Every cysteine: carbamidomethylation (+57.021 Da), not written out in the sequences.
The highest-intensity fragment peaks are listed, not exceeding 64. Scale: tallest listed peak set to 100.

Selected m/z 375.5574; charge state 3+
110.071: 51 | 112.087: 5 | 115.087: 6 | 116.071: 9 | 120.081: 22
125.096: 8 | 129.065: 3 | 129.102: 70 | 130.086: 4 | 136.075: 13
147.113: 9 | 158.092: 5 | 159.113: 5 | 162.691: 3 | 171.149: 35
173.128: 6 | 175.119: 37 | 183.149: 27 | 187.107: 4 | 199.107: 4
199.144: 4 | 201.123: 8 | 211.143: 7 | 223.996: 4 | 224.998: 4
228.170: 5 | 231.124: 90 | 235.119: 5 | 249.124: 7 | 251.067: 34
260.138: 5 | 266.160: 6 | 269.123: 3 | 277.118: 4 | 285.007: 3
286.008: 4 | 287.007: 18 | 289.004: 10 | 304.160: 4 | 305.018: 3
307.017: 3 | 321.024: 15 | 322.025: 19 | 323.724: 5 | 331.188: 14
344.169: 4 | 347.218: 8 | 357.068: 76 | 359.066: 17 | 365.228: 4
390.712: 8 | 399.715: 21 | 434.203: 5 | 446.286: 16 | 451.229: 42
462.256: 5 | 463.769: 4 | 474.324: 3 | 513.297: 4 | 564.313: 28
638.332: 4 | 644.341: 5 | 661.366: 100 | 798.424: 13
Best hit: VVKHPIFER
Confidence: 0.99
Other candidates: none in contention
Modifications: none; Precursor mass error: +0.1 ppm; Matched intensity: 50%; From protein: DnaJ homolog subfamily B member 11 (DNAJB11, Q9UBS4); Residues: 245-253; Measured neutral mass: 1123.650 Da
Ion assignments: 110.071: imm. H | 112.087: imm. R-NH3 | 120.081: imm. F | 158.092: y1-NH3 | 171.149: a2 | 175.119: y1 | 183.149: int PI-CO | 199.144: b2 | 211.143: int PI | 228.170: int VK | 235.119: int HP | 249.124: int FE-CO | 266.160: int KH | 277.118: int FE | 304.160: y2 | 331.188: y5++ | 365.228: int VKH | 390.712: y6-H2O++ | 399.715: y6++ | 434.203: y3-NH3 | 446.286: b4-H2O | 451.229: y3 | 463.769: y7++ | 513.297: y8++ | 564.313: y4 | 644.341: y5-NH3 | 661.366: y5 | 798.424: y6

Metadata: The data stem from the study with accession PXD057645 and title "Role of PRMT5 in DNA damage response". Derived from Homo sapiens. Digestion enzyme: trypsin. The measurements used Orbitrap Exploris 240 as the mass spectrometer and HCD for fragmentation.